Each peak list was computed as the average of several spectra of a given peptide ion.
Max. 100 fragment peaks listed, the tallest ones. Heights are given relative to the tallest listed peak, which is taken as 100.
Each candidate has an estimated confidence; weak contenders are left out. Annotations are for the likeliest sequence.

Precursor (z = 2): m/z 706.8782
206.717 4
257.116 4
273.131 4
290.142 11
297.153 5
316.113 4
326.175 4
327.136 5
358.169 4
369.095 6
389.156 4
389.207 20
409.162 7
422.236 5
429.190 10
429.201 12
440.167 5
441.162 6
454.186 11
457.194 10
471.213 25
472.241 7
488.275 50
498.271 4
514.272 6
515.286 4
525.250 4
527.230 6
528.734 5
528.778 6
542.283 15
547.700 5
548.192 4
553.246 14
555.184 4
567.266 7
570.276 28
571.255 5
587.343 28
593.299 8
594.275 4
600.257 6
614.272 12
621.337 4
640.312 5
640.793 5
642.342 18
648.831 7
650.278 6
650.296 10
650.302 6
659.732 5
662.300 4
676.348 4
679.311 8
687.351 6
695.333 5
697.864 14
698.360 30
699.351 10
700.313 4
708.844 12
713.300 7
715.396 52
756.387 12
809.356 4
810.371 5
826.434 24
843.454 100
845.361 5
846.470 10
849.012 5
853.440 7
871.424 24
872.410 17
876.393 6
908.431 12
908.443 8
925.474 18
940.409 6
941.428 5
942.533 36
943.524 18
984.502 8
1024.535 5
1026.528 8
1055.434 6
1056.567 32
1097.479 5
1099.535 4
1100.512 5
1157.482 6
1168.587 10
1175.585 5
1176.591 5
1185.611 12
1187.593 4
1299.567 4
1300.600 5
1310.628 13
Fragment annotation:
  290.142 y2
  389.207 y3
  488.275 y4
  587.343 y5
  715.396 y6
  843.454 y7
  422.236 y7++
  942.533 y8
  1056.567 y9
  528.778 y9++
  1185.611 y10
  593.299 y10++
  650.302 y11++
  471.213 b4
  570.276 b5
  698.360 b6
  925.474 b8
  1024.535 b9
  826.434 y7-NH3
  1168.587 y10-NH3
  454.186 b4-NH3
  553.246 b5-NH3
  809.356 b7-NH3
  908.443 b8-NH3
  542.283 a5
  697.864 parent-H2O++
  257.116 int(QQ)
  457.194 int(NENV)
  699.351 b6 isotope
  943.524 y8 isotope
Likeliest peptide: INENVQQVVVDR 99%
Stretches of unproven order: D11-R12

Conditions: In terms of species, the sample is from Zea mays. Fragmented using CID.